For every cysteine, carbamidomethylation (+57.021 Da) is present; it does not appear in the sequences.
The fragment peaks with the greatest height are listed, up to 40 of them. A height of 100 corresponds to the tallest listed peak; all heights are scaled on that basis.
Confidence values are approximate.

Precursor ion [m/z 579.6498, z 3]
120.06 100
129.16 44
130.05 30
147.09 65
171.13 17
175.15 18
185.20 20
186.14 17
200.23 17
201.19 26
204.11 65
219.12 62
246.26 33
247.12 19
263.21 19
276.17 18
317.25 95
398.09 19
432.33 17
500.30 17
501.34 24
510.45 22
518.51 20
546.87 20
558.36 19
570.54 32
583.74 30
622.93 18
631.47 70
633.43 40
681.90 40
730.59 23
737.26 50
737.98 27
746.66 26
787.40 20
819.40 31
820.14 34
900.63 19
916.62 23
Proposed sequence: VFQTHSHGIEEILVK
Confidence: confident
Chemical formula: C79H125N21O23; Calculated monoisotopic mass: 1735.9257 Da; Explained intensity: 46%; Bond coverage: 8 of 14; Observed mass: 1735.928 Da; Order taken from the database: F2-Q3, H5-H7, G8-I9
Identified fragments: 147.09 [y_1], 246.26 [y_2], 730.59 [y_6], 900.63 [y_8], 631.47 [y_11^2], 681.90 [y_12^2], 819.40 [y_14^2], 546.87 [y_14^3], 633.43 [b_11^2], 746.66 [b_13^2], 129.16 [y_1-H2O], 510.45 [y_9-H2O^2], 219.12 [a_2], 120.06 [F immonium]

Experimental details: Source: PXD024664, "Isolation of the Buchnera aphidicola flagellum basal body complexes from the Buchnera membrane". Organism: Buchnera aphidicola str. APS (Acyrthosiphon pisum). Recorded for this sample: strain: APS (symbiont of Acyrthosiphon pisum); material: Buchnera cells isolated from pea aphids; host: Acyrthosiphon pisum line LSR1, 4th instar. Proteins were subjected to digestion with trypsin. The mass spectrometer was Orbitrap Fusion. Fragment masses are of low resolution, good to about 0.5 m/z.